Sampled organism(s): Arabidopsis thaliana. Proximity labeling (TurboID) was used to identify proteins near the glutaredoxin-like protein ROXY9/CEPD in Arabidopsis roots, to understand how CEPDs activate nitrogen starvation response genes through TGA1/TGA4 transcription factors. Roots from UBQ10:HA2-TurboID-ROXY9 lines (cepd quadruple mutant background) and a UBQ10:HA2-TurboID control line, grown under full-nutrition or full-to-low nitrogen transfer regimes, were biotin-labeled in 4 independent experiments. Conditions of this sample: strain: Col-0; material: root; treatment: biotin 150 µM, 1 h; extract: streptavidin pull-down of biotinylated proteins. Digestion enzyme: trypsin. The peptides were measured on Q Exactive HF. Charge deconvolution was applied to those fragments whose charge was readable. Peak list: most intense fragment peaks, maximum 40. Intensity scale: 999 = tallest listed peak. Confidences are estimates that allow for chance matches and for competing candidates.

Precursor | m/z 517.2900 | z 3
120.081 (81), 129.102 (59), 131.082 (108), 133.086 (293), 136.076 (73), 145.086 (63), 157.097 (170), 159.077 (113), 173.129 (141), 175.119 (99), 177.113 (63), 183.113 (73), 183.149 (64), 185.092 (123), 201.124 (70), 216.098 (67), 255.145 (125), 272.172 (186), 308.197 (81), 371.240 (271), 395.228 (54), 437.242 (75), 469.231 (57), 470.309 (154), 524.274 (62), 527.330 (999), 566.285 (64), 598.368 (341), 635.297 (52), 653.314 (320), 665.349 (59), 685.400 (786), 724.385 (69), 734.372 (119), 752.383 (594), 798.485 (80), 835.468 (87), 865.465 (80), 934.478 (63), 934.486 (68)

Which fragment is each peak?
175.119 y1 | 272.172 y2 | 371.240 y3 | 470.309 y4 | 527.330 y5 | 598.368 y6 | 685.400 y7 | 798.485 y8 | 185.092 b2 | 395.228 b4 | 524.274 b5 | 653.314 b6 | 752.383 b7 | 865.465 b8 | 255.145 y2-NH3 | 734.372 b7-H2O | 934.486 b9-H2O | 157.097 a2 | 724.385 a7 | 131.082 int SA-CO | 159.077 int SA | 173.129 int IS-CO | 183.113 int IS-H2O | 201.124 int IS | 216.098 int SAG | 308.197 int PPI | 437.242 int PPIE | 469.231 int PIEE | 566.285 int PPIEE | 665.349 int PPIEEV

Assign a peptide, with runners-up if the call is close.
SPPIEEVISAGVVPR (prob. 0.99)

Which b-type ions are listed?
b2, b4, b5, b6, b7 and b8.